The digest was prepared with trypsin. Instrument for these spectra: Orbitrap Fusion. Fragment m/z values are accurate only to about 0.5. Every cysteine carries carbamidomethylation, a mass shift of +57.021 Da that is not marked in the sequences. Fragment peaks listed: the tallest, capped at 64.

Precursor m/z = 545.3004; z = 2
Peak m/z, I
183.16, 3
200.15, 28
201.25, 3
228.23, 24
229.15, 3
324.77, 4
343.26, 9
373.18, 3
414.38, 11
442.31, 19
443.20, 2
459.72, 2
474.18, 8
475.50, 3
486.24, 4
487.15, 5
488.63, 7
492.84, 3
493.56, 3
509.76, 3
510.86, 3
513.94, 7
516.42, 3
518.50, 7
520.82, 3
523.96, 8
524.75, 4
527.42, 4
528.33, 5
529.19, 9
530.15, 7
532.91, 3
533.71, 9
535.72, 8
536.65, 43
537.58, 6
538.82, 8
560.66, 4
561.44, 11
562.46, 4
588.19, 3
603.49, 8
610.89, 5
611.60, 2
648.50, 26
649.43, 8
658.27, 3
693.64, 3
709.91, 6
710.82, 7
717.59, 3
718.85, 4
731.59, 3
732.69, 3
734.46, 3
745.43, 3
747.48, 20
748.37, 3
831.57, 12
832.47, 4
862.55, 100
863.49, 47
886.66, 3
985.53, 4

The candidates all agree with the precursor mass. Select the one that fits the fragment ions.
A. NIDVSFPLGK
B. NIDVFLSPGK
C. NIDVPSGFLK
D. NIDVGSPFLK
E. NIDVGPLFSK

Option A.

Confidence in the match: 99%
Interpreted peaks:
  414.38 y4
  561.44 y5
  648.50 y6
  324.77 y6++
  747.48 y7
  862.55 y8
  228.23 b2
  343.26 b3
  442.31 b4
  886.66 b8
  200.15 a2
  745.43 a7
  536.65 precursor-H2O++
  443.20 b4 13C
  562.46 y5 13C
  649.43 y6 13C
  748.37 y7 13C
  863.49 y8 13C